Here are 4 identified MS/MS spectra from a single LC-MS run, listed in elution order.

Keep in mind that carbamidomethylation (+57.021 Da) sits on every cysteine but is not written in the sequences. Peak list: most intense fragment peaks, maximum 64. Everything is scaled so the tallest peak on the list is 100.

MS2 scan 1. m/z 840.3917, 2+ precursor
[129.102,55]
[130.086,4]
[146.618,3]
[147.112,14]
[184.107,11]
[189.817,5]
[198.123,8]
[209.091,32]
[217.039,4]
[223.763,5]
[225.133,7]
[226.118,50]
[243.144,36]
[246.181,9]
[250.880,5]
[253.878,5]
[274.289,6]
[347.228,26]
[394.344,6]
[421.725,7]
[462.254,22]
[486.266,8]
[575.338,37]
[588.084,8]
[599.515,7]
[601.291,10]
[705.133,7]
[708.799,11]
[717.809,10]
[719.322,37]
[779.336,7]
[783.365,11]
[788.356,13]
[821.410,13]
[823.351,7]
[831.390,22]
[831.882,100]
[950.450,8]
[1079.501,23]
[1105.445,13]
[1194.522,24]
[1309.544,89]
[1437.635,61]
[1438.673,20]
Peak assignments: 147.112 -> y1 +K, 246.181 -> y2 +V, 347.228 -> y3 +T, 462.254 -> y4 +D, 575.338 -> y5 +I, 821.410 -> y7 +MD, 950.450 -> y8 +E, 1079.501 -> y9 +E, 1194.522 -> y10 +D, 1309.544 -> y11 +D, 1437.635 -> y12 +K, 719.322 -> y12^2, 783.365 -> y13^2 +K, 243.144 -> b2 +NK, 486.266 -> b4 +KD, 601.291 -> b5 +D, 1105.445 -> b9, 717.809 -> b12^2 +IDT, 129.102 -> y1-18, 130.086 -> y1-17, 225.133 -> b2-18, 226.118 -> b2-17, 708.799 -> b12-18^2, 831.390 -> p-18^2, 831.882 -> p-17^2
Putative IDs:
  NKKDDEEMDIDTVK [99%]
Calculated mass: 1678.7720 Da; Mass error: -1.9 ppm; Precursor neutral mass: 1678.769 Da

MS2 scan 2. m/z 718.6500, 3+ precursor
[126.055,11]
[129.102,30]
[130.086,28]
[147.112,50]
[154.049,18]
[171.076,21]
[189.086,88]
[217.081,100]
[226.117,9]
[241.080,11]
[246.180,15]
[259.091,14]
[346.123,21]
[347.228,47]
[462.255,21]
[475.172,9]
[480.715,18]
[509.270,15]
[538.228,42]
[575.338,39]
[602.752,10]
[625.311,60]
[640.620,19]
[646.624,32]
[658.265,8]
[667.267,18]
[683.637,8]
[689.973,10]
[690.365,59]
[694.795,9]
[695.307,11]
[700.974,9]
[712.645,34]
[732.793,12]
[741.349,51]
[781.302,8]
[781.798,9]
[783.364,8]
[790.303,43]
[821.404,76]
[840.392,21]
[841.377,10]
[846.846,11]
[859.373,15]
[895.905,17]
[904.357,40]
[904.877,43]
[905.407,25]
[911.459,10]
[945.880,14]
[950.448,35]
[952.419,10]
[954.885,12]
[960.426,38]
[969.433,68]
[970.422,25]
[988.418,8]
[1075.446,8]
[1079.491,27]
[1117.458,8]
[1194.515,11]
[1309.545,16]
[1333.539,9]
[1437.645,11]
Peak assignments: 147.112 -> y1 +K, 246.180 -> y2 +V, 347.228 -> y3 +T, 462.255 -> y4 +D, 575.338 -> y5 +I, 690.365 -> y6 +D, 821.404 -> y7 +M, 950.448 -> y8 +E, 1079.491 -> y9 +E, 1194.515 -> y10 +D, 1309.545 -> y11 +D, 1437.645 -> y12 +K, 783.364 -> y13^2 +K, 840.392 -> y14^2 +N, 969.433 -> y16^2 +EE, 646.624 -> y16^3, 217.081 -> b2 +SE, 346.123 -> b3 +E, 960.426 -> b8, 480.715 -> b8^2, 1075.446 -> b9 +D, 538.228 -> b9^2, 602.752 -> b10^2 +E, 1333.539 -> b11 +E, 667.267 -> b11^2, 732.793 -> b12^2 +M, 790.303 -> b13^2 +D, 846.846 -> b14^2 +I, 904.357 -> b15^2 +D, 954.885 -> b16^2 +T, 129.102 -> y1-18, 130.086 -> y1-17, 895.905 -> y15-18^2, 658.265 -> b11-18^2, 781.302 -> b13-18^2, 781.798 -> b13-17^2, 945.880 -> b16-18^2, 189.086 -> a2, 712.645 -> p-18^3, 241.080 -> EE-18 internal, 259.091 -> EE internal
Putative IDs:
  SEEENKKDDEEMDIDTVK [99%]
Calculated mass: 2152.9318 Da; Mass error: -1.7 ppm; Precursor neutral mass: 2152.928 Da

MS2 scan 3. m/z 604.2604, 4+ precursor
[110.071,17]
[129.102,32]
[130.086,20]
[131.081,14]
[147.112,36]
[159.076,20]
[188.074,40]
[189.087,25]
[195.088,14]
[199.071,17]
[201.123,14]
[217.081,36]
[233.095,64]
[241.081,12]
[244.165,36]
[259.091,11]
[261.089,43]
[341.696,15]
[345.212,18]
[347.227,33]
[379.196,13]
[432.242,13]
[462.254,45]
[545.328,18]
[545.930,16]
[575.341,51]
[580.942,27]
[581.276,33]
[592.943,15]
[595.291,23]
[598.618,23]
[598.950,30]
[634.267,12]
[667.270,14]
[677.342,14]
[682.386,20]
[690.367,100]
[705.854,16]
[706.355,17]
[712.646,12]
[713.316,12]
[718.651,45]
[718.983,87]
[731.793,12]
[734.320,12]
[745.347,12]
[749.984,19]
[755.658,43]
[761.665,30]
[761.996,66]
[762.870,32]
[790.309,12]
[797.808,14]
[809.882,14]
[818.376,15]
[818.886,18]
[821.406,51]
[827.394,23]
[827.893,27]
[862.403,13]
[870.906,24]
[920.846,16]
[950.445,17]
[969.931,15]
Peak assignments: 147.112 -> y1 +K, 347.227 -> y3 +TV, 462.254 -> y4 +D, 575.341 -> y5 +I, 690.367 -> y6 +D, 821.406 -> y7 +M, 950.445 -> y8 +E, 718.651 -> y18^3, 761.665 -> y19^3 +E, 261.089 -> b2 +ME, 129.102 -> y1-18, 130.086 -> y1-17, 233.095 -> a2, 718.983 -> y18^3 isotope, 761.996 -> y19^3 isotope
Putative IDs:
  MESEEENKKDDEEMDIDTVK [90%]
Calculated mass: 2413.0149 Da; Mass error: -1.0 ppm; Precursor neutral mass: 2413.012 Da
Another precursor seems to contribute: ASENGHYELEHLSTPK/3 at m/z 604.62, with 159.076 -> b2, 244.165 -> y2, 345.212 -> y3, 432.242 -> y4, 545.328 -> y5, 682.386 -> y6

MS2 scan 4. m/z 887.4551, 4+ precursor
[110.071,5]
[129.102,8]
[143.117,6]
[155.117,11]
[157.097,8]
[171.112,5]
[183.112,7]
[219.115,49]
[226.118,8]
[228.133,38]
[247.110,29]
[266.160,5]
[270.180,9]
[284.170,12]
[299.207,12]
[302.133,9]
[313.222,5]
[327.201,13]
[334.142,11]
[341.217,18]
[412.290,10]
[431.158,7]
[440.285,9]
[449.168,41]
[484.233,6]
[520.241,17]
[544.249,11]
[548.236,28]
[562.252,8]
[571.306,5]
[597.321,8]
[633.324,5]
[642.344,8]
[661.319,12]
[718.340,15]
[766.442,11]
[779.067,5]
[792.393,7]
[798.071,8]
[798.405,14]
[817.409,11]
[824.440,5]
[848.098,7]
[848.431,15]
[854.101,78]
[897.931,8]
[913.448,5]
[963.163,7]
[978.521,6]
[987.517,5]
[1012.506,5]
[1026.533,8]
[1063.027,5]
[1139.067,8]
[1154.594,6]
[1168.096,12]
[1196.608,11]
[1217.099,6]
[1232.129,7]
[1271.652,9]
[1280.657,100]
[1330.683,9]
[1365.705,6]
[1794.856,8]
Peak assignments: 284.170 -> y2 +HK, 544.249 -> y4 +ME, 913.448 -> y7 +QQI, 1026.533 -> y8 +L, 1154.594 -> y9 +Q, 1794.856 -> y15, 897.931 -> y15^2, 1012.506 -> y17^2 +TK, 1063.027 -> y18^2 +T, 1168.096 -> y20^2 +PL, 779.067 -> y20^3, 1196.608 -> y21^2 +G, 798.071 -> y21^3, 1232.129 -> y22^2 +A, 1280.657 -> y23^2 +P, 854.101 -> y23^3, 1365.705 -> y25^2 +AV, 247.110 -> b2 +M[Oxidation]V, 334.142 -> b3 +S, 449.168 -> b4 +D, 548.236 -> b5 +V, 661.319 -> b6 +L, 718.340 -> b7 +G, 817.409 -> b8 +V, 987.517 -> b10 +AV, 798.405 -> b24^3, 129.102 -> y1-18, 266.160 -> y2-18, 1330.683 -> y11-18, 1271.652 -> y23-18^2, 183.112 -> b2-64, 431.158 -> b4-18, 597.321 -> b6-64, 219.115 -> a2, 520.241 -> a5, 633.324 -> a6, 143.117 -> LG-28 internal, 157.097 -> GV internal, 171.112 -> LG internal, 226.118 -> PAG internal, 228.133 -> GVA internal, 270.180 -> VLG internal, 302.133 -> VSD internal, 327.201 -> TKP internal, 341.217 -> LGVA internal, 110.071 -> immonium H
Putative IDs:
  M[Oxidation]VSDVLGVAVPAGPLTTKPDYAGHQLQQIMEHK [99%]
Calculated mass: 3545.8011 Da; Mass error: -2.8 ppm; Precursor neutral mass: 3545.791 Da

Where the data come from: The specimen is from Homo sapiens. Fragmentation was done with HCD.